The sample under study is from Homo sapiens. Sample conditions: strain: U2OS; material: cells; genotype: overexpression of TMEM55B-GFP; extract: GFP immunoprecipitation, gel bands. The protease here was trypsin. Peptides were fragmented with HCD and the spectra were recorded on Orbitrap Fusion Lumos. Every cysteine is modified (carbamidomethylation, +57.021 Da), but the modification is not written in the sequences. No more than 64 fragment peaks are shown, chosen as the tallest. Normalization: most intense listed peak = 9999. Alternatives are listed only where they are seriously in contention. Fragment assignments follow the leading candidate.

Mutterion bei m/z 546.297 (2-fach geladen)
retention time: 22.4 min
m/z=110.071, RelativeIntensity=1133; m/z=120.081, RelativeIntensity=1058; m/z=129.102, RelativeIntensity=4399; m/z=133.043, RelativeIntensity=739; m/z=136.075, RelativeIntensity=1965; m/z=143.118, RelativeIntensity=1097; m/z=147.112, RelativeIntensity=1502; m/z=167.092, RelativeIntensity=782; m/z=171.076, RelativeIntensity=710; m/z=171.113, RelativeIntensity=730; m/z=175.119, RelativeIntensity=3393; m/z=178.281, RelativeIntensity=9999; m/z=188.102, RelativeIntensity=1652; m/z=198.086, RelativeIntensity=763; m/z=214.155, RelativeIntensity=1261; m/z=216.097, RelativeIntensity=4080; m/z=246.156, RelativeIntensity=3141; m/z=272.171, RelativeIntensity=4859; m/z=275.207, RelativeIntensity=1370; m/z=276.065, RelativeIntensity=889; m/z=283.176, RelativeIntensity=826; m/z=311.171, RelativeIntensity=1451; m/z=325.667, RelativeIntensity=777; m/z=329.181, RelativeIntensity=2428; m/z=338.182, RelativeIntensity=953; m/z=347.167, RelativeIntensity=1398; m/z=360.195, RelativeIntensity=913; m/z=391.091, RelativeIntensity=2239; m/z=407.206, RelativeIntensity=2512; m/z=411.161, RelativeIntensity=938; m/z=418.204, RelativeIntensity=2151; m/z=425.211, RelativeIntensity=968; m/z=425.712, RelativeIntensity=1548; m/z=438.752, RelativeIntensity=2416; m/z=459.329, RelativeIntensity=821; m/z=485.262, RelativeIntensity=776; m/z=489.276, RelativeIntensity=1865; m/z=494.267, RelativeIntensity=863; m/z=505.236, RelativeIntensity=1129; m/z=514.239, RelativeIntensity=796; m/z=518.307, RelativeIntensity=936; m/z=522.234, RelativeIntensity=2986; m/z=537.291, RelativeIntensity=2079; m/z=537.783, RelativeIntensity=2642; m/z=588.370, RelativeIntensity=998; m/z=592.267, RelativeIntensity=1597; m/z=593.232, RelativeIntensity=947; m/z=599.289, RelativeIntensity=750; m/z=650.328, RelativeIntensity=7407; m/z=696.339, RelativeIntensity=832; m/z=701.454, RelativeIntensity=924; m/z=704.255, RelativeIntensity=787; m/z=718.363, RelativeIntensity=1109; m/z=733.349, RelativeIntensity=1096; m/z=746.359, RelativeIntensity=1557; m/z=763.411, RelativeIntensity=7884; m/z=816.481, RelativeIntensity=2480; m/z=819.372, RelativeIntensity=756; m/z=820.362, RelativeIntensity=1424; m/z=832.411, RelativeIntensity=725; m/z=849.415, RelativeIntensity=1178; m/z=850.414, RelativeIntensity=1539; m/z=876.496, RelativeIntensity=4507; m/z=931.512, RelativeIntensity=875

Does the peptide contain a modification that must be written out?
No, nothing to report.

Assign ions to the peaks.
y1	175.119
a2	188.102
b2-H2O	198.086
b2	216.097
b3-H2O	311.171
y5²⁺	325.667
b3	329.181
y3	407.206
y7²⁺	438.752
y8²⁺	489.276
y4	522.234
parent-H2O²⁺	537.291
parent-NH3²⁺	537.783
y5	650.328
y6	763.411
y7	876.496

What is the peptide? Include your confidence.
#1 NTLIKDTMR, very strong, 99%

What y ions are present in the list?
y1, y3, y4, y5, y6, y7 and y8.

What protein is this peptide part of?
Exportin-T (XPOT, O43592), residues 168 to 176.

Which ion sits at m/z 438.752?
The peak at m/z 438.752 comes from y7²⁺, that is, the last 7 residues (LIKDTMR), charge 2+.

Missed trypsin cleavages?
Yes, 1: after K5.